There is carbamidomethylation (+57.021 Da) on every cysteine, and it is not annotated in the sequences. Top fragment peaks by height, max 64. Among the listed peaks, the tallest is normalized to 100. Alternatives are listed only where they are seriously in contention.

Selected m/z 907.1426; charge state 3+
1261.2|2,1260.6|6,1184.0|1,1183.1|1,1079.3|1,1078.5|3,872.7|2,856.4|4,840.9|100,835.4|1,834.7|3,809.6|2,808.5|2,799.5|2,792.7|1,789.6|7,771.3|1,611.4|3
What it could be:
1. SLPGPIGSQGDIGPPGEQGPPGLPGKPGR 90%
Modifications: none; Calculated monoisotopic mass: 2718.4089 Da; Intensity explained: 81%; Observed mass: 2718.406 Da
Fragment assignments: 611.4 -> y6, 840.9 -> y27+++, 856.4 -> y18++, 1078.5 -> y23++, 1260.6 -> y27++

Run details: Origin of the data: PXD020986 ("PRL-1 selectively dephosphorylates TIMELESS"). Organism(s): Drosophila melanogaster. Conditions of this sample: strain: S2; material: cells, immunoprecipitated gel band. Proteolysis was carried out with trypsin. Spectra were recorded on LTQ Orbitrap Elite using CID fragmentation. Fragment m/z values are accurate only to about 0.5.